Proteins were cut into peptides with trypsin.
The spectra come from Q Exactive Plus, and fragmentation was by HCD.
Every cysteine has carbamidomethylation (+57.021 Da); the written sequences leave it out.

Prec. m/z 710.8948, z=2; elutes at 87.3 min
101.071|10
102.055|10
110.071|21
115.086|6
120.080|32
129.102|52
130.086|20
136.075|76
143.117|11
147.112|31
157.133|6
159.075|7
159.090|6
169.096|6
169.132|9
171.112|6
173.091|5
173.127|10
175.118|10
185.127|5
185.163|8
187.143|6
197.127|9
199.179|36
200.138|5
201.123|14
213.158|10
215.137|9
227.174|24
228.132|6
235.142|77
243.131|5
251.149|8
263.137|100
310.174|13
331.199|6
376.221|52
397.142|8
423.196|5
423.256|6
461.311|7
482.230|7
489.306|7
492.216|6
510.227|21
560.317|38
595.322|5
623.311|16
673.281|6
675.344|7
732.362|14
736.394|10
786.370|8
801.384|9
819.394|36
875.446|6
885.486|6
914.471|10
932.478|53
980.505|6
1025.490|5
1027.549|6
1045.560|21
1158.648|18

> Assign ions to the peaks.
263.137 b2, 235.142 a2, 136.075 immonium Y, 932.478 y8, 129.102 y1-H2O, 376.221 b3, 560.317 y4, 819.394 y7, 199.179 internal LI-CO, 147.112 y1, 227.174 internal LI, 110.071 immonium H, 1045.560 y9, 130.086 y1-NH3, 1158.648 y10, 732.362 y6, 201.123 internal LS, 310.174 y2, 914.471 y8-H2O, 173.127 internal LS-CO, 213.158 internal VL, 801.384 y7-H2O, 251.149 internal HI, 185.163 internal VL-CO, 397.142 internal SGDH, 675.344 y5, 489.306 b4, 461.311 a4, 1027.549 y9-H2O, 423.256 y3, 980.505 b9-H2O, 423.196 internal GDHI

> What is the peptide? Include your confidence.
{"YVLILSGDHIYK": "99%"}

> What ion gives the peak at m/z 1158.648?
What appears at m/z 1158.648 is y10, namely the last 10 residues (LILSGDHIYK), charge 1+.